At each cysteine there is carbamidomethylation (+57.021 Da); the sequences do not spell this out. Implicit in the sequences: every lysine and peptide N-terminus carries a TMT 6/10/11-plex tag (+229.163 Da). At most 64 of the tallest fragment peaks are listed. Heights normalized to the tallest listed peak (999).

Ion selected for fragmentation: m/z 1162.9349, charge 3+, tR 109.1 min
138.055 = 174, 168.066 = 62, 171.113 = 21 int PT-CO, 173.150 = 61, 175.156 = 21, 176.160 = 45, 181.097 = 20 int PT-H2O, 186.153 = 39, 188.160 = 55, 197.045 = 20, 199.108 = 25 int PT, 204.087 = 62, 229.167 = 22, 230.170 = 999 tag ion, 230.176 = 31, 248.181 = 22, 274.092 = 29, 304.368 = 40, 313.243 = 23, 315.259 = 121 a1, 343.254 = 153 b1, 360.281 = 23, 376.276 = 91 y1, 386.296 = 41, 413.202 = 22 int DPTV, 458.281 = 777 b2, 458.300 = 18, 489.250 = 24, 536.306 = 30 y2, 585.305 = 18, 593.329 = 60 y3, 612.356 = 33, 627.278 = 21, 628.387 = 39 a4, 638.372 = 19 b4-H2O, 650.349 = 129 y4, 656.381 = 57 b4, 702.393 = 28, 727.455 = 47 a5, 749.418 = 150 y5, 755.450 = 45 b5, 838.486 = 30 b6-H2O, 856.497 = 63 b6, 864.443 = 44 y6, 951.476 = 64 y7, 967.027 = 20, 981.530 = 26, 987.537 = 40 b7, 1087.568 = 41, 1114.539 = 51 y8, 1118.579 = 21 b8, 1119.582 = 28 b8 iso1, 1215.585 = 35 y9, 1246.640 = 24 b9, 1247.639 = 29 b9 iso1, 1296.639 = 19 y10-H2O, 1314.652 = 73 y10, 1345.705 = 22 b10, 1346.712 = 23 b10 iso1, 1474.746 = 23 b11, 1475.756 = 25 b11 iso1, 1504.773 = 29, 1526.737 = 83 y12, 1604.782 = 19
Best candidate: IDPTVTMMQVEEKPDVTYSDVGGCK 0.99
Modifications: only the fixed ones
Elemental formula: C142[13C]12H251N32[15N]3O49S3
Calculated monoisotopic mass: 3485.7701 Da
Precursor error: +3.7 ppm
Matched intensity: 77%
Cleavages seen: 21 of 24
Taxon: Homo sapiens
Measured neutral mass: 3485.783 Da
Residues the ladder does not order: P3-T4, E12-K13, P14-D15

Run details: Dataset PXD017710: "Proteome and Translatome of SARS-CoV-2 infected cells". Source organism: Homo sapiens. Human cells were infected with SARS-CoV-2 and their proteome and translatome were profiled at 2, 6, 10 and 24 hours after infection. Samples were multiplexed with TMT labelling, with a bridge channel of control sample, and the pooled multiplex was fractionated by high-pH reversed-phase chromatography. Sample details: run type: fraction series; material: cells; fraction: 5. Digestion protease: trypsin. Spectra were acquired by HCD fragmentation; the instrument was Q Exactive HF.